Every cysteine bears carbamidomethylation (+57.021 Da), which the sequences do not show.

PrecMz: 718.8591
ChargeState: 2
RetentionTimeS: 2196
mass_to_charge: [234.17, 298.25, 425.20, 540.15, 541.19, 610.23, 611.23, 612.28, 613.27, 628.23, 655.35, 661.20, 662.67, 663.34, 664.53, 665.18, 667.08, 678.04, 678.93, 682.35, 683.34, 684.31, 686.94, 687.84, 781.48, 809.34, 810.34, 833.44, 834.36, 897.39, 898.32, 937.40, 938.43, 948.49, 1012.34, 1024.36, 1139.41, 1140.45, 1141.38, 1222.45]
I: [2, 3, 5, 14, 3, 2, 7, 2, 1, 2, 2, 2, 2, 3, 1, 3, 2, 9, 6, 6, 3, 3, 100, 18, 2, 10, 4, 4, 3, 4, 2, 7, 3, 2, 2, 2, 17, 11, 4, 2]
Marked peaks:
mz,ion
298.25,y2
628.23,y5
897.39,y8
425.20,b3
540.15,b4
809.34,b7
937.40,b8
1024.36,b9
1139.41,b10
610.23,y5-H2O
682.35,a6
541.19,b4+i
810.34,b7+i
898.32,y8+i
938.43,b8+i
1140.45,b10+i
Peptide call: R[Label:13C(6)]FDDAVVQSDM[Oxidation]K[Label:2H(4)] [confident]
Modified residues: a heavy SILAC label on R1, oxidation on M11 and a SILAC label on K12; Molecular formula: C53[13C]6H91[2H]4N17O22S; Monoisotopic mass: 1435.7011 Da; Precursor error: +1.8 ppm; Matched intensity: 34%; Cleavages seen: 6 of 11; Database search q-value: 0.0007; Precursor neutral mass: 1435.704 Da; Order not fixed by the main ion series: R1-D3, A5-V7, M11-K12

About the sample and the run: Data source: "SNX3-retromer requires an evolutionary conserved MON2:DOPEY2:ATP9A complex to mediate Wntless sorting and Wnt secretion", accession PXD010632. Species sampled: Homo sapiens. SILAC-labelled (light/medium/heavy) RPE-1 cells lysed in NP40 buffer; GFP nanotrap immunoisolation; pooled beads eluted in LDS buffer; SDS-PAGE separation; LC-MS/MS on LTQ Orbitrap Velos. The sample: strain: RPE-1; material: cell lysate; extract: GFP nanotrap immunoprecipitation; silac channels: GFP (light), GFP-SNX3 (medium), GFP-SNX12 (heavy). Enzymatic digestion was performed using trypsin. The mass spectrometer used was LTQ Orbitrap Velos, with CID as the fragmentation method. MS2 resolution: low (0.5 m/z tolerance).